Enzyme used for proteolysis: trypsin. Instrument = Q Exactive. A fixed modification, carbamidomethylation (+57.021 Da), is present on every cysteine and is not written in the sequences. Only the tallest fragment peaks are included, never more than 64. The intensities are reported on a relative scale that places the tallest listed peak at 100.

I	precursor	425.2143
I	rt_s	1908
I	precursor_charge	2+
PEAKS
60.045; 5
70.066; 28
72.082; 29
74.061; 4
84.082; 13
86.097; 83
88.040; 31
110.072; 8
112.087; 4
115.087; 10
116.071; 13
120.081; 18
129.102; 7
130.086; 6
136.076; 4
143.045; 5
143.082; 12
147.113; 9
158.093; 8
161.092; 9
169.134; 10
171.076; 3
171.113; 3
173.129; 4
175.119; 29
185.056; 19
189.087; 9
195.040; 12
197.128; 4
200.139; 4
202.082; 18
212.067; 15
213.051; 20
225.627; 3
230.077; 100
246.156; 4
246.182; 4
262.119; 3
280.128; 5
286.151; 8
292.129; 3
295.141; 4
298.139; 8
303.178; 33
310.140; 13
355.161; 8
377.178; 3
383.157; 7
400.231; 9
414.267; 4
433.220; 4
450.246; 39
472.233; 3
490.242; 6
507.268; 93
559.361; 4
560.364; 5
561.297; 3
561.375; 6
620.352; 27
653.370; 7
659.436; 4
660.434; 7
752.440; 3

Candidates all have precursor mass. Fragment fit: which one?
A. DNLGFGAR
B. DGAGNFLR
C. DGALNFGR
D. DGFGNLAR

DNLGFGAR (A).

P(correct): 99%
Assignments: 86.097 -> immonium L/I, 88.040 -> a1, 112.087 -> immonium R-NH3, 120.081 -> immonium F, 158.093 -> y1-NH3, 171.113 -> int(LG), 175.119 -> y1, 202.082 -> a2, 212.067 -> b2-H2O, 213.051 -> b2-NH3, 225.627 -> y4++, 230.077 -> b2, 246.156 -> y2, 262.119 -> int(GFG), 286.151 -> y3-NH3, 303.178 -> y3, 383.157 -> b4-NH3, 433.220 -> y4-NH3, 450.246 -> y4, 490.242 -> y5-NH3, 507.268 -> y5, 620.352 -> y6